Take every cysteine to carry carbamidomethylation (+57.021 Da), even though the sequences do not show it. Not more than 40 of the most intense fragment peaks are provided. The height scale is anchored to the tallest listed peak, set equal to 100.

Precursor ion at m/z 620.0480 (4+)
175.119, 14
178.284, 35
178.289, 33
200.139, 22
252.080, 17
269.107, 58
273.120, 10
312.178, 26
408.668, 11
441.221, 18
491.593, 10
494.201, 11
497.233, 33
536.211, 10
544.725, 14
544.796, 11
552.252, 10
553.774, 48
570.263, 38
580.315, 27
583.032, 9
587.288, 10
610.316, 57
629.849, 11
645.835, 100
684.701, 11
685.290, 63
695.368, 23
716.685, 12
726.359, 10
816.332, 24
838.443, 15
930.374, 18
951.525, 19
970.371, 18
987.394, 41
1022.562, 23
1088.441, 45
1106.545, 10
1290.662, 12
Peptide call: MHAEGRPVDILAVTGNMDEEHR (confidence 99%)
Mods: none | Elemental formula: C102H165N33O35S2 | Theoretical neutral mass: 2476.1587 Da | Mass error: +1.7 ppm | Explained intensity: 73% | Bond coverage: 15 of 21 | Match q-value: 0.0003 | Observed mass: 2476.163 Da | Order not fixed by the main ion series: A3-D9
Assignments:
y1: 175.119
y2: 312.178
y3: 441.221
y4: 570.263
y5: 685.290
y6: 816.332
y6^2: 408.668
y7: 930.374
y8: 987.394
y8^2: 494.201
y9: 1088.441
y9^2: 544.725
y21^4: 587.288
b2: 269.107
b9^2: 497.233
b10: 1106.545
b10^2: 553.774
b11^2: 610.316
b12: 1290.662
b12^2: 645.835
b13^2: 695.368
y4-H2O: 552.252
y8-NH3: 970.371
y9-NH3^2: 536.211
internal-TGN: 273.120

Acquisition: Species of origin: Escherichia coli. Sample details: run type: fraction series; strain: K12; material: affinity pull-down eluate from cell lysate; genotype: SPA-tagged nusG; treatment: anti-FLAG pull-down, bait NusG; extract: sulfo-SDA crosslinked tryptic peptides, peptide size exclusion fraction; fraction: SEC fraction 07. Digested with trypsin. Spectrometer: Orbitrap Fusion Lumos.